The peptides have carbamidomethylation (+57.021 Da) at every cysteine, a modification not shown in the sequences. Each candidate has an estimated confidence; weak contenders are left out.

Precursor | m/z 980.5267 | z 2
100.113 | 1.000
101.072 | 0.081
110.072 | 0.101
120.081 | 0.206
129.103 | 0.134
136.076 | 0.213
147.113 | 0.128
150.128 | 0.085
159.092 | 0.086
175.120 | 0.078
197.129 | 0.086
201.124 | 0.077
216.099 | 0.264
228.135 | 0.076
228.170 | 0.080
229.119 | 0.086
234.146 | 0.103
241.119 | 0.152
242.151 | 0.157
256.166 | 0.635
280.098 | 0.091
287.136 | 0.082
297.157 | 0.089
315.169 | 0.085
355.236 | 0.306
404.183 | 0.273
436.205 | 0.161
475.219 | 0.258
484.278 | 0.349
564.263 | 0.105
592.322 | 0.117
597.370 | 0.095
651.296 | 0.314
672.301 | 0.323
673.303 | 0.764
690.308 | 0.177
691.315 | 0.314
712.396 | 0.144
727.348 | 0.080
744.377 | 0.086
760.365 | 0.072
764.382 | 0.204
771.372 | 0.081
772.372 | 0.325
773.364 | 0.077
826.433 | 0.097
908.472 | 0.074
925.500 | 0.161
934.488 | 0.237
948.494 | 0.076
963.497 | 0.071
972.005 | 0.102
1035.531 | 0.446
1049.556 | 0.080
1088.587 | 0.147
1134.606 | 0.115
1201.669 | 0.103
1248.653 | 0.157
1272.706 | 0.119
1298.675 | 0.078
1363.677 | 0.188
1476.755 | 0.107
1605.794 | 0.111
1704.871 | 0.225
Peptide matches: unknown
Observed mass: 1959.039 Da

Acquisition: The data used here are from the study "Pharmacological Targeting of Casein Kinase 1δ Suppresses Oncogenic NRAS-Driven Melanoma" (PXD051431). The sample originates from Homo sapiens. The sample: strain: SK-MEL-103; material: cells; treatment: bait: FLAG-S-NRAS Q61R; extract: tandem affinity purification (anti-FLAG then S-protein). The peptides result from digestion with trypsin. These are HCD spectra acquired on Q Exactive.